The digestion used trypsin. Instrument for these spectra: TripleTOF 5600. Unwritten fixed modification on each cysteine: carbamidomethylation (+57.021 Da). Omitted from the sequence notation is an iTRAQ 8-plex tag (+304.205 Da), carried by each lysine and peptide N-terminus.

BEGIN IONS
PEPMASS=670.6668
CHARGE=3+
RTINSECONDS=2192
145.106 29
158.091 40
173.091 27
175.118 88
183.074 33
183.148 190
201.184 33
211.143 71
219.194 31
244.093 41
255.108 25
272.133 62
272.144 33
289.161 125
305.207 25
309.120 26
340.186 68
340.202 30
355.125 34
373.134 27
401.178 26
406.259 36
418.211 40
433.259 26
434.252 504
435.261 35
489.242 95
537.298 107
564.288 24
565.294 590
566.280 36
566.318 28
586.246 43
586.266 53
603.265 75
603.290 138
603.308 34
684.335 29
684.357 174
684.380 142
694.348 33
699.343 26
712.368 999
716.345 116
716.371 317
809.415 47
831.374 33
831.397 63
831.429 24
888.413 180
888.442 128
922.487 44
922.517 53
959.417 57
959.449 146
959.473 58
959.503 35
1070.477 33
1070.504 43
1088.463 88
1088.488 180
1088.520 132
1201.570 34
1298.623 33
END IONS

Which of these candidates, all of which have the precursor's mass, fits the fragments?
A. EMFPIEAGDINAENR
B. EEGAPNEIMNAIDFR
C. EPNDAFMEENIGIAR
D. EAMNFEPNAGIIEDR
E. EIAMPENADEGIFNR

The answer is A. Count of matched b and y ions: 17 for A, 2 for B, 3 for C, 2 for D and 3 for E.

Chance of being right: 0.99
Fragment annotation:
b3	712.368
b2	565.294
b1	434.252
y6	716.371
int(PI-CO)	183.148
y10	1088.488
y8	888.413
y9	959.449
a3	684.380
y5	603.290
y2	289.161
a2	537.298
y4	489.242
y1	175.118
int(PI)	211.143
int(PIE)	340.186
y7	831.397
y2-NH3	272.133
y5-NH3	586.266
b4	809.415
b5	922.487
int(EN)	244.093
y1-NH3	158.091
y3	418.211
a1	406.259
y11	1201.570
b3-H2O	694.348
y10-H2O	1070.477
y12	1298.623
int(EAGD)	373.134
y6-NH3	699.343
y3-NH3	401.178